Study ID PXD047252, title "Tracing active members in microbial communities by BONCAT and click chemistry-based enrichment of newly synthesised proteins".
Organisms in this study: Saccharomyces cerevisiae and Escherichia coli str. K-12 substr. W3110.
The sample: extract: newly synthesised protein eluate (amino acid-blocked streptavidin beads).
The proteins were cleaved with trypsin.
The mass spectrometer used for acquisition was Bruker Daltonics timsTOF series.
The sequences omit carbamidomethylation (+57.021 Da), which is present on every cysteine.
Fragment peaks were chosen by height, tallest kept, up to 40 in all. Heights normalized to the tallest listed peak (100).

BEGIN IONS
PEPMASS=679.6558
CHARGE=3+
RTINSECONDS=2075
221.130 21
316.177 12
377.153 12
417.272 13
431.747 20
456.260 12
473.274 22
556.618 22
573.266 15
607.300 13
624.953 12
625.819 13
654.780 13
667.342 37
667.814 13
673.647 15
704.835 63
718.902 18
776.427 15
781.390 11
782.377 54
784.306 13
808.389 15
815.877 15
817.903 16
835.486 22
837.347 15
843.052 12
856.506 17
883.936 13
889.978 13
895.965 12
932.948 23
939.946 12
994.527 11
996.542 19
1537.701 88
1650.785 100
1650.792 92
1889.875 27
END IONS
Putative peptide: FSATFDDQMLVDYSKNR (fairly confident, 90%)
Calculated monoisotopic mass: 2035.9309 Da
Precursor error: +7.2 ppm
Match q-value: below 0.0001
From protein: Glucose-6-phosphate isomerase (pgi, P0A6T2)
Protein positions: 41-57
Organism: Escherichia coli
Neutral mass: 2035.946 Da
Order not shown by the fragments: S2-T4, F5-D7, Q8-M9, L10-V11, Y13-R17
Peaks accounted for:
mz,ion
667.342,y5
782.377,y6
994.527,y8
815.877,y13++
1889.875,y16
784.306,b7
673.647,parent-H2O+++